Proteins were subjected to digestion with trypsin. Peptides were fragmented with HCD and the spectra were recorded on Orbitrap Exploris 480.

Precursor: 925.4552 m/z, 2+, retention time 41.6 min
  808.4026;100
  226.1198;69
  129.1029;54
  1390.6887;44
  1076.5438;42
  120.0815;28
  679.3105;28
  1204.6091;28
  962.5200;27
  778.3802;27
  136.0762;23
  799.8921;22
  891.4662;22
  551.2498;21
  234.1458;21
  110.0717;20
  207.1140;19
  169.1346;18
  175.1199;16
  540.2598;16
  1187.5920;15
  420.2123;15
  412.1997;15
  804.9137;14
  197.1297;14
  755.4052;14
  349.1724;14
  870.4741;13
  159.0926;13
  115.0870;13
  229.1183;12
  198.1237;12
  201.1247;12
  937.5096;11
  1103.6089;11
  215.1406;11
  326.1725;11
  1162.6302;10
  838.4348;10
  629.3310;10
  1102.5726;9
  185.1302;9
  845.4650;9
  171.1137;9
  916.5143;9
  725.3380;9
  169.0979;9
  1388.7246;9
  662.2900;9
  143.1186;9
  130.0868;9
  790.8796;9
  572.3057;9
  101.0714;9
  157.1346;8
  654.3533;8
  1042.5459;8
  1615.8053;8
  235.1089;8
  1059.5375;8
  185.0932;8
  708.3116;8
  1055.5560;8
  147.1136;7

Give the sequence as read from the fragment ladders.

The precursor ion at m/z 925.4552 carries charge 2+, so its neutral mass is 1848.896 Da.

In the y series, reading runs from the C-terminus and begins at water plus a proton (19.018):
y1 147.1136: +128.0958 = K
y2 234.1458: +87.0322 = S
y3 349.1724: +115.0266 = D
y4 420.2123: +71.0399 = A
y5 551.2498: +131.0375 = M
y6 679.3105: +128.0607 = Q
y7 778.3802: +99.0697 = V
y8 891.4662: +113.0860 = L/I
y10 1076.5438: +185.0776 = a gap that could be A + N, or G + Q
y11 1204.6091: +128.0653 = Q
y12 1390.6887: +186.0796 = W
y14 1615.8053: +225.1166 = a gap that could be P + Q
The whole peptide (MH+) lies 234.10 above the last y ion, matching a gap that could be A + Y, or F + S, or H + P

Reading, N- to C-terminus: [234.10][225.1166]WQ[185.0776]LVQMADSK (unresolved stretches are given as masses). L stands for leucine or isoleucine, which have the same mass.

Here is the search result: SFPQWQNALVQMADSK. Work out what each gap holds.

- SF: calculated 234.100, observed 234.10
- PQ: calculated 225.111, observed 225.1166
- NA: calculated 185.080, observed 185.0776
Calculated mass 1848.883 Da; observed 1848.896 Da.

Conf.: very high, 99%
Annotation:
101.0714 imm. Q
120.0815 imm. F
129.1029 y1-H2O
130.0868 y1-NH3
147.1136 y1
157.1346 internal-AL-CO
159.0926 imm. W
185.1302 internal-AL
198.1237 internal-PQ-CO
207.1140 a2
226.1198 internal-PQ
234.1458 y2
235.1089 b2
349.1724 y3
412.1997 internal-PQW
420.2123 y4
540.2598 internal-PQWQ
551.2498 y5
662.2900 y6-NH3
679.3105 y6
725.3380 internal-PQWQNA
778.3802 y7
799.8921 y14-NH3++
808.4026 y14++
891.4662 y8
1076.5438 y10
1187.5920 y11-NH3
1204.6091 y11
1390.6887 y12
1615.8053 y14